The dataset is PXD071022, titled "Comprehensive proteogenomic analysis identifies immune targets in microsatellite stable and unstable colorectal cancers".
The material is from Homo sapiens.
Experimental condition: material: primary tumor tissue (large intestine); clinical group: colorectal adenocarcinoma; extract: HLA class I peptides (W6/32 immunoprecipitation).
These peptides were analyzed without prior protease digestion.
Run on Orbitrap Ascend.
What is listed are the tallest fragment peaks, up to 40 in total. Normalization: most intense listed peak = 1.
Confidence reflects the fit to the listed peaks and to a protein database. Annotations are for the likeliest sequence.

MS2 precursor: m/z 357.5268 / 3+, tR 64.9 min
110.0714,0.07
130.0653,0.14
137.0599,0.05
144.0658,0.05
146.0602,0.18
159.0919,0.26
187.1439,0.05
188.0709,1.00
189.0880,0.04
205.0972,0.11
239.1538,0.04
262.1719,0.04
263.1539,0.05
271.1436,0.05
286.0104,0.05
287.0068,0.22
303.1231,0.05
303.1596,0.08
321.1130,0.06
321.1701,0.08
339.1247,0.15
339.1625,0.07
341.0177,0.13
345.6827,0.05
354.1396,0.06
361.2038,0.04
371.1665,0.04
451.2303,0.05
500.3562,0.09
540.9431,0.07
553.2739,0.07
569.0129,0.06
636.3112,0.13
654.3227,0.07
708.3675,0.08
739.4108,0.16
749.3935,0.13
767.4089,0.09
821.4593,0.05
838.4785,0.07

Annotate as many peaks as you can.
205.10 [y1 +W]; 354.14 [b3 +DTH]; 553.27 [b5 +KA]; 654.32 [b6 +T]; 767.41 [b7 +L]; 636.31 [b6-18]; 749.39 [b7-18]; 189.09 [a2]; 739.41 [a7]; 110.07 [imm(H)]; 159.09 [imm(W)]

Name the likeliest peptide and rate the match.
DTHKATLVW
Confidence in the match: 0.99
Not ruled out: none

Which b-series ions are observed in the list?
b3, b5, b6 and b7.

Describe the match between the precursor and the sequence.
A theoretical m/z of 357.5258 puts the error at +2.7 ppm.

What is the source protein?
Transcriptional-regulating factor 1 (TRERF1, Q96PN7), residues 803 to 811.